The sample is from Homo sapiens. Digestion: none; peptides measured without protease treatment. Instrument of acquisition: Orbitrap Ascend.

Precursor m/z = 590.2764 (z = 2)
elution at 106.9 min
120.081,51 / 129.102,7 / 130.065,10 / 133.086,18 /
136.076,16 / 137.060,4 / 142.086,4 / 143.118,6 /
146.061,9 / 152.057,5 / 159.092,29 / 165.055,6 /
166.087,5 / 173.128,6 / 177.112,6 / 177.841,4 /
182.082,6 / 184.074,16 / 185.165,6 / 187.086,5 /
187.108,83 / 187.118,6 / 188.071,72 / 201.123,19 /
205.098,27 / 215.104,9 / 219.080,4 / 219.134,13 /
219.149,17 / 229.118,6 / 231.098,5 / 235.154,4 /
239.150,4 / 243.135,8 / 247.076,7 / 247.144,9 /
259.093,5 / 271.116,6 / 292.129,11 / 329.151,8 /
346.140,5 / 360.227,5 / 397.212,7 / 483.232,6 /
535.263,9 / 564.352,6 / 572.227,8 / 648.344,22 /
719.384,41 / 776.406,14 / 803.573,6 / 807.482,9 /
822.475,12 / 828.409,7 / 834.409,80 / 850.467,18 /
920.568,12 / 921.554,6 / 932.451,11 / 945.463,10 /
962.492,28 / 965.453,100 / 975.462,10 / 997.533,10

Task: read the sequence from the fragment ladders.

The neutral mass calculated from the precursor m/z 590.2764 and charge 2+ is 1178.538 Da.

Series: y; read from: C-terminus; start: water plus a proton (19.018):
y1 205.098: +186.080 = W
y2 292.129: +87.031 = S
y4 535.263: +243.134 = a gap that fits D + K, or R + S (order open)
y5 648.344: +113.081 = L/I
y6 719.384: +71.040 = A
y7 834.409: +115.025 = D
y8 965.453: +131.044 = M
Whole peptide (MH+) minus the last y ion: 214.09 = a gap that fits D + V (order open)

b fragments, read from the N-terminus, starting with one proton (1.007):
b2 215.104: +214.097 = a gap that fits D + V (order open)
b3 346.140: +131.036 = M
b ion 975.462: +629.322 = residues left unassigned
Final b -> MH+ less water: 186.07 = W

Result: (214.097 Da)MDAL(243.134 Da)SW, incomplete where a mass is shown. Each L may be isoleucine.

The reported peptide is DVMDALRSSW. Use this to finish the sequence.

DV weighs 214.095, for the gap of 214.097.
RS weighs 243.133, for the gap of 243.134.
Whole peptide: calculated 1178.539 Da, measured 1178.538.

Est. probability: 99%
Assignments: 159.092 -> imm(W), 187.086 -> y1-H2O, 187.108 -> a2, 205.098 -> y1, 215.104 -> b2, 219.080 -> internal MD-CO, 247.076 -> internal MD, 292.129 -> y2, 346.140 -> b3, 483.232 -> y8^2, 535.263 -> y4, 648.344 -> y5, 719.384 -> y6, 834.409 -> y7, 965.453 -> y8, 975.462 -> b9